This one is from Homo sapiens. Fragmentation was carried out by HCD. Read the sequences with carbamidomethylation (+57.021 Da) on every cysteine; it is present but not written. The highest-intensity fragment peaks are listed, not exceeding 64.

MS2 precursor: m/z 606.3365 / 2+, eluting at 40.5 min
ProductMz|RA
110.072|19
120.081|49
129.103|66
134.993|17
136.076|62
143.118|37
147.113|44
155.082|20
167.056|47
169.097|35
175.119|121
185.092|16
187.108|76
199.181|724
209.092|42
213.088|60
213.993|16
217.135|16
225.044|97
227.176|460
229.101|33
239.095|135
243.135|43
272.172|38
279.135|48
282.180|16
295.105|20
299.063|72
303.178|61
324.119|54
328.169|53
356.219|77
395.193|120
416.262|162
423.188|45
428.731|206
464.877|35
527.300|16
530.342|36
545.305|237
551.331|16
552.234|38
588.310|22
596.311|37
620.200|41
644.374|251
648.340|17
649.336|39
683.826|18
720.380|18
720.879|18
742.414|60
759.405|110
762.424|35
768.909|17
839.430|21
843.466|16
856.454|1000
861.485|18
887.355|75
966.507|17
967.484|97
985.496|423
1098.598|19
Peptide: LIEPDVELQR (prob. 0.99)
Calculated mass: 1210.6558 Da; Precursor error: +2.2 ppm; Cleavages seen: 8 of 9; Protein: Armadillo repeat-containing protein 8 (ARMC8, Q8IUR7); Taxon: Homo sapiens; Observed mass: 1210.658 Da; Order taken from the database: none
Fragment assignments: y1 at 175.12, int. PD-CO at 185.09, a2 at 199.18, int. PD at 213.09, b2 at 227.18, int. IE at 243.14, y2 at 303.18, b3 at 356.22, y3 at 416.26, y7²⁺ at 428.73, y4-H2O at 527.30, y4 at 545.31, y5 at 644.37, y6 at 759.41, y7-NH3 at 839.43, y7 at 856.45, y8-H2O at 967.48, y8 at 985.50